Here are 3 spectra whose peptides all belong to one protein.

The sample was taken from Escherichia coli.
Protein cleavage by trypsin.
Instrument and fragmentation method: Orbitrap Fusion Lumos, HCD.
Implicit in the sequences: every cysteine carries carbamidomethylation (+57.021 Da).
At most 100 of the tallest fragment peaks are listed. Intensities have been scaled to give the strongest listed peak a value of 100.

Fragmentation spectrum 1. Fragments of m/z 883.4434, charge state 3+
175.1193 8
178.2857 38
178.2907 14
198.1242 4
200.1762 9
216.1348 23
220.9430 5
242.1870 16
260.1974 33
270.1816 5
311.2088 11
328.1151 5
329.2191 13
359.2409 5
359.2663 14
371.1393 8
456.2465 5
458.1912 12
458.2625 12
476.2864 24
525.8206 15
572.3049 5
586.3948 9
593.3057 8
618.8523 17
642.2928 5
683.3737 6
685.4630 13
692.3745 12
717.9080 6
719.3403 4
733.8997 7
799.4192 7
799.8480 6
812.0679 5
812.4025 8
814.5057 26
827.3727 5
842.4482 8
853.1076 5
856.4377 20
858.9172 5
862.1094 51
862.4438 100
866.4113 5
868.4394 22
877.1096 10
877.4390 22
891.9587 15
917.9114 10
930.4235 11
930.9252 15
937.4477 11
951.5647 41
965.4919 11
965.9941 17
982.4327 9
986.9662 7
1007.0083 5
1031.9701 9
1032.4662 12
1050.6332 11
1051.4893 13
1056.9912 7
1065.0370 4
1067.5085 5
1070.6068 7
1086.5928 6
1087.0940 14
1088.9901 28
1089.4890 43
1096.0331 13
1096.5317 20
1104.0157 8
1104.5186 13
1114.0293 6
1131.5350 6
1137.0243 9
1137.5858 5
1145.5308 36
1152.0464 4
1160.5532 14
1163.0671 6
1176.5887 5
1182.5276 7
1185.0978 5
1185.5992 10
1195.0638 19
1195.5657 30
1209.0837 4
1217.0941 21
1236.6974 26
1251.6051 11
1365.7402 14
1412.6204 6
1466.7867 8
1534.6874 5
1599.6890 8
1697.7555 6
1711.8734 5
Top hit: SKLENM[+15.9949]FANMTEGEVHEVNIVLK (99%)
What each peak is: b2-H2O = 198.1242, b2 = 216.1348, y2-H2O = 242.1870, y2 = 260.1974, b3-H2O = 311.2088, b3 = 329.2191, y3 = 359.2663, int EVNI = 456.2465, b4 = 458.2625, y8 2+ = 476.2864, y9 2+ = 525.8206, b5 = 572.3049, y5 = 586.3948, y11 2+ = 618.8523, b11 2+ = 642.2928, y12 2+ = 683.3737, y6 = 685.4630, b6 = 719.3403, y13 2+ = 733.8997, y14 2+ = 799.4192, b14 2+ = 799.8480, y7 = 814.5057, y15 2+ = 856.4377, prec-CH4SO 3+ = 862.1094, prec-CH4SO 3+ isotope = 862.4438, b7 = 866.4113, prec-H2O 3+ = 877.4390, y16 2+ = 891.9587, b16 2+ = 917.9114, b8 = 937.4477, y8 = 951.5647, y17 2+ = 965.4919, y17 2+ isotope = 965.9941, b17 2+ = 982.4327, b18 2+ = 1031.9701, b18 2+ isotope = 1032.4662, y9 = 1050.6332, b9 = 1051.4893, b19 2+ = 1088.9901, b19 2+ isotope = 1089.4890, y19 2+ = 1096.0331, y19 2+ isotope = 1096.5317, b20-NH3 2+ = 1137.0243, b20 2+ = 1145.5308, y20-NH3 2+ = 1152.0464, y20 2+ = 1160.5532, b10 = 1182.5276, y21-CH4SO 2+ = 1185.0978, y21-CH4SO 2+ isotope = 1185.5992, b21 2+ = 1195.0638, b21 2+ isotope = 1195.5657, y21 2+ = 1217.0941, y11 = 1236.6974, b22 2+ = 1251.6051, y12 = 1365.7402, b12 = 1412.6204, y13 = 1466.7867, b14-CH4SO = 1534.6874, b15 = 1697.7555, y15 = 1711.8734

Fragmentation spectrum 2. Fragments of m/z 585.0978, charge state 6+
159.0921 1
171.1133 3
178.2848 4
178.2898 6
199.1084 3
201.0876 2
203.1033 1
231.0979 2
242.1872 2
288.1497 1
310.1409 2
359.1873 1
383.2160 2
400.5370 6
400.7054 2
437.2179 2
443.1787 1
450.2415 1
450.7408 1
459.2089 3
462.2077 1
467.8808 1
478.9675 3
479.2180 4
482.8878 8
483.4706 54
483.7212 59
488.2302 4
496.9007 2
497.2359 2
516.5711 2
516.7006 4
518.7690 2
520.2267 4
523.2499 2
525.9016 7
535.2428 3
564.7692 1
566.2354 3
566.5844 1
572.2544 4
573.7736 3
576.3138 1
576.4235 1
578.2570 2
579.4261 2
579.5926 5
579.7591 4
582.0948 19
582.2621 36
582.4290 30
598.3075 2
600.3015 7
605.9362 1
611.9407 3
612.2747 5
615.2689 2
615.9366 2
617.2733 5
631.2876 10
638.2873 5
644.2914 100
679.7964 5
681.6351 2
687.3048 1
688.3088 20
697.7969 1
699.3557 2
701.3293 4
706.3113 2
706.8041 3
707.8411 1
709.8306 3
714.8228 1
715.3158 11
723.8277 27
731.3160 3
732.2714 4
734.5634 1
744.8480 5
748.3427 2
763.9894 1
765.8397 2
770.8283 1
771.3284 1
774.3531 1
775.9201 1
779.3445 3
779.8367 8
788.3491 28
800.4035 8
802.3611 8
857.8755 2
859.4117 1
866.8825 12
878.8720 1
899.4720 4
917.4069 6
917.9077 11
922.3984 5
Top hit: RMAEENKWTDNAEPTEDSSDYHVTTSQHAR (99%)
What each peak is: imm W = 159.0921, int PT-CO = 171.1133, int PT = 199.1084, int AE = 201.0876, int TT = 203.1033, int TE = 231.0979, b2 = 288.1497, b3 = 359.1873, y3 = 383.2160, y10 3+ = 400.5370, y7 2+ = 400.7054, int PTED = 443.1787, y8 2+ = 450.2415, y8 2+ isotope = 450.7408, b11 3+ = 459.2089, b12 3+ = 482.8878, b4 = 488.2302, y13 3+ = 496.9007, y13 3+ isotope = 497.2359, y9 2+ = 518.7690, b8 2+ = 523.2499, b13 3+ = 525.9016, y14 3+ = 535.2428, b9-H2O 2+ = 564.7692, b9 2+ = 573.7736, y15 3+ = 578.2570, prec-H2O 6+ = 582.0948, prec-NH3 6+ = 582.2621, prec-NH3 6+ isotope = 582.4290, y5 = 598.3075, y10 2+ = 600.3015, y16 3+ = 611.9407, y16 3+ isotope = 612.2747, b5 = 617.2733, b10 2+ = 631.2876, y17 3+ = 644.2914, b11-NH3 2+ = 679.7964, y18 3+ = 687.3048, b11 2+ = 688.3088, y6 = 699.3557, y12 2+ = 701.3293, b12-H2O 2+ = 714.8228, b12-NH3 2+ = 715.3158, b12 2+ = 723.8277, b6 = 731.3160, y13 2+ = 744.8480, b13-H2O 2+ = 779.3445, b13-NH3 2+ = 779.8367, b13 2+ = 788.3491, y7 = 800.4035, y14 2+ = 802.3611, y15-H2O 2+ = 857.8755, b7 = 859.4117, y15 2+ = 866.8825, y8 = 899.4720, y16 2+ = 917.4069, y16 2+ isotope = 917.9077

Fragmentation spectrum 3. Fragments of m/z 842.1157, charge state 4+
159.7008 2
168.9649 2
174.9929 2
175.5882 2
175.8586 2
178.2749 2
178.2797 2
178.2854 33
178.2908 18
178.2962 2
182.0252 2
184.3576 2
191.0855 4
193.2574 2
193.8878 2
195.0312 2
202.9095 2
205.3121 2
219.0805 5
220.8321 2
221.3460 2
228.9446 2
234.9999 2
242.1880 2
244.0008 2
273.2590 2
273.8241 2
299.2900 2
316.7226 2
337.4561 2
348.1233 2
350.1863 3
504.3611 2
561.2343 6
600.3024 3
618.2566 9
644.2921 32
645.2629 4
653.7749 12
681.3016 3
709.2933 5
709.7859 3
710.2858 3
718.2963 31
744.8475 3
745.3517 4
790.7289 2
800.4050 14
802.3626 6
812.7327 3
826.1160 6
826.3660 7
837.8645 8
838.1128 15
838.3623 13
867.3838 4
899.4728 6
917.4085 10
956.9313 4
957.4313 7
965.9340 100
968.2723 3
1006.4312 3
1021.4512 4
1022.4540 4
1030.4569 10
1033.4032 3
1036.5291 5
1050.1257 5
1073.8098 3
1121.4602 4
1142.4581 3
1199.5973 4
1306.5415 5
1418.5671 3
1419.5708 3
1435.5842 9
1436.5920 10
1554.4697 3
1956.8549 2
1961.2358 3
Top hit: M[+15.9949]AEENKWTDNAEPTEDSSDYHVTTSQHAR (99%)
What each peak is: a2 = 191.0855, b2 = 219.0805, b3 = 348.1233, b9 2+ = 561.2343, y10 2+ = 600.3024, b10 2+ = 618.2566, y17 3+ = 644.2921, b11-NH3 2+ = 645.2629, b11 2+ = 653.7749, b12-H2O 2+ = 709.2933, b12-NH3 2+ = 709.7859, b12-NH3 2+ isotope = 710.2858, b12 2+ = 718.2963, y13 2+ = 744.8475, y13 2+ isotope = 745.3517, y7 = 800.4050, y14 2+ = 802.3626, prec-CH4SO 4+ = 826.1160, prec-CH4SO 4+ isotope = 826.3660, prec-NH3 4+ = 837.8645, prec-NH3 4+ isotope = 838.1128, prec-NH3 4+ 2nd isotope = 838.3623, y8 = 899.4728, y16 2+ = 917.4085, y17-H2O 2+ = 956.9313, y17-H2O 2+ isotope = 957.4313, y17 2+ = 965.9340, b8 = 1006.4312, y18-H2O 2+ = 1021.4512, y18 2+ = 1030.4569, y9 = 1036.5291, b9 = 1121.4602, y10 = 1199.5973, b11 = 1306.5415, b12-NH3 = 1418.5671, b25-NH3 2+ = 1419.5708, b12 = 1435.5842, b12 isotope = 1436.5920

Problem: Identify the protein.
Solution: Translation initiation factor IF-2 (infB, P0A706).

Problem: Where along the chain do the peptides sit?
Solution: RMAEENKWTDNAEPTEDSSDYHVTTSQHAR (208-237), MAEENKWTDNAEPTEDSSDYHVTTSQHAR (209-237), SKLENMFANMTEGEVHEVNIVLK (672-694).

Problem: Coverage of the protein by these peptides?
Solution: Together they cover 53 out of 890 residues (6%).